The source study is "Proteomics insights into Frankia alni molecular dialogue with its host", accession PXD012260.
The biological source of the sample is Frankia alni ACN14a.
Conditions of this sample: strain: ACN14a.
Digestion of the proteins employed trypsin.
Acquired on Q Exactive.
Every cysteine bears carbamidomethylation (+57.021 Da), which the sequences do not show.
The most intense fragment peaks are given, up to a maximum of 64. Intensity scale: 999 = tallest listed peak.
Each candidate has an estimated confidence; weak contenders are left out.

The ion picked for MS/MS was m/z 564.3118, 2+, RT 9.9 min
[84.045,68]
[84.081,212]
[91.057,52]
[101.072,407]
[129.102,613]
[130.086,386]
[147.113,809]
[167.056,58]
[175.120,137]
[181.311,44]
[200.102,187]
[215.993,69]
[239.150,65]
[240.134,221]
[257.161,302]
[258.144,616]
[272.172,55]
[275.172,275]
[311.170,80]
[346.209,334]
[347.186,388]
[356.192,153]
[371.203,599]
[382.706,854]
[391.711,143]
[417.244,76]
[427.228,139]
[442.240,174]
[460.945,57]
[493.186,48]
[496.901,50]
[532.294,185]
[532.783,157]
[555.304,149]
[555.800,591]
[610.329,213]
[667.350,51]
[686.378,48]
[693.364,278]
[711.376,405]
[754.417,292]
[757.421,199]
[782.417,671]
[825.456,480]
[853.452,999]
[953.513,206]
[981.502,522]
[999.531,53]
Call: RVDAPATAAQK (confidence 0.99)
PTMs: none; Theoretical neutral mass: 1126.6095 Da; Intensity explained: 92%; Cleavages seen: 7 of 10; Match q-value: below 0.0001; From protein: Phosphoglucomutase (pgm, Q0RPE8); Position in protein: 456-466; Taxon: Frankia alni
Assignments: imm(Q-NH3) = 84.045, imm(K-NH3) = 84.081, imm(Q) = 101.072, y1-H2O = 129.102, y1-NH3 = 130.086, y1 = 147.113, AQ internal = 200.102, b2-NH3 = 239.150, APA internal = 240.134, y2-H2O = 257.161, y2-NH3 = 258.144, y2 = 275.172, y3 = 346.209, b7-H2O++ = 347.186, b7++ = 356.192, b3 = 371.203, b8-H2O++ = 382.706, b8++ = 391.711, y4 = 417.244, b9++ = 427.228, b4 = 442.240, precursor-H2O++ = 555.304, precursor-NH3++ = 555.800, b6 = 610.329, y7 = 686.378, b7-H2O = 693.364, b7 = 711.376, a8 = 754.417, y8 = 757.421, b8 = 782.417, a9 = 825.456, b9 = 853.452, y10-H2O = 953.513, b10 = 981.502